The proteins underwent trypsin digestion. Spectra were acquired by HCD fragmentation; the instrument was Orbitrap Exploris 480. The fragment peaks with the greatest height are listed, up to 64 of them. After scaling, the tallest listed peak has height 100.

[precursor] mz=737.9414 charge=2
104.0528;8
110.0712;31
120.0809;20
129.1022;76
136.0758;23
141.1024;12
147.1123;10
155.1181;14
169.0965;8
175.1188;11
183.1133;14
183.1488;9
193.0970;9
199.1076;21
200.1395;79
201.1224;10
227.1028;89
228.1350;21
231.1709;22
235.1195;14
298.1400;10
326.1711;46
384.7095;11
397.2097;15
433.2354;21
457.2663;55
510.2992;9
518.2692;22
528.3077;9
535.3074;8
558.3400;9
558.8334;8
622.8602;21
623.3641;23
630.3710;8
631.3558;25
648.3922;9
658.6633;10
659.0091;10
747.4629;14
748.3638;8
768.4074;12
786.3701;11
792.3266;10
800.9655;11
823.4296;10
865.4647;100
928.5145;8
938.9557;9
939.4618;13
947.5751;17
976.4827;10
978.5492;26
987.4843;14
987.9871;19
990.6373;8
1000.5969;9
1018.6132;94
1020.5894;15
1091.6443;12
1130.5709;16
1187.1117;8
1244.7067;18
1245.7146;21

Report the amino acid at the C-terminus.
L/I, that is, leucine or isoleucine.

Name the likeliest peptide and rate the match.
KFMKIVSLAPEVL
P(correct): 99%

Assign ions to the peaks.
104.0528 = imm. M | 120.0809 = imm. F | 231.1709 = y2 | 298.1400 = APE internal | 326.1711 = PEV internal | 397.2097 = APEV internal | 457.2663 = y4 | 510.2992 = y5-H2O | 528.3077 = y5 | 535.3074 = b4 | 558.3400 = b10++ | 622.8602 = b11++ | 623.3641 = b11++ M+1 | 631.3558 = b5-NH3 | 648.3922 = b5 | 747.4629 = b6 | 947.5751 = b8 | 1000.5969 = b9-H2O | 1018.6132 = b9 | 1244.7067 = b11 | 1245.7146 = b11 M+1